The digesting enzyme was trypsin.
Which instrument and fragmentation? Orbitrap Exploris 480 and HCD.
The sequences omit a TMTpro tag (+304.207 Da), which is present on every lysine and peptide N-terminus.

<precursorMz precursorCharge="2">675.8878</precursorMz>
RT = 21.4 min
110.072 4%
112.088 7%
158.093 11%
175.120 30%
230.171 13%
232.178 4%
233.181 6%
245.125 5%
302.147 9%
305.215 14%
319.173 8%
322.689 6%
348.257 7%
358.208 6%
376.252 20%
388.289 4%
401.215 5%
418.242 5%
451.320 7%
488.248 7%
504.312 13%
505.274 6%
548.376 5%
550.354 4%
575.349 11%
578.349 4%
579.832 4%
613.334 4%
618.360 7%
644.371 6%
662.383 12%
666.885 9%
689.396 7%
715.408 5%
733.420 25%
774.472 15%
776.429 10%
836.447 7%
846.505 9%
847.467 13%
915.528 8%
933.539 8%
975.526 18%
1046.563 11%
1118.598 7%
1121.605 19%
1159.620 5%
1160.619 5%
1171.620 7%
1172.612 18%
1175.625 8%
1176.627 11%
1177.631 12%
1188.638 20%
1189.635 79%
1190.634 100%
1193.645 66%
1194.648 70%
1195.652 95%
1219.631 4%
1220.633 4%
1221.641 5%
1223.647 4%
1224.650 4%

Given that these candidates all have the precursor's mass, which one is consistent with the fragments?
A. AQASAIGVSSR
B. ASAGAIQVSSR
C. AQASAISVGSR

AQASAISVGSR (C). b and y ions matched in the spectrum: 13 for A, 5 for B and 16 for C.

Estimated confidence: 99%
Ion assignments: {"y1": 175.12, "y3": 319.17, "y4": 418.24, "y5": 505.27, "y6": 618.36, "y7": 689.40, "y8": 776.43, "y9": 847.47, "y10": 975.53, "b1": 376.25, "b2": 504.31, "b3": 575.35, "b4": 662.38, "b5": 733.42, "b6": 846.51, "b7": 933.54, "y1-NH3": 158.09, "y2-NH3": 245.13, "y3-NH3": 302.15, "y4-NH3": 401.22, "y5-NH3": 488.25, "b4-H2O": 644.37, "b5-H2O": 715.41, "b7-H2O": 915.53, "a1": 348.26, "parent-H2O++": 666.89, "imm(R-NH3)": 112.09, "intact tag": 305.22}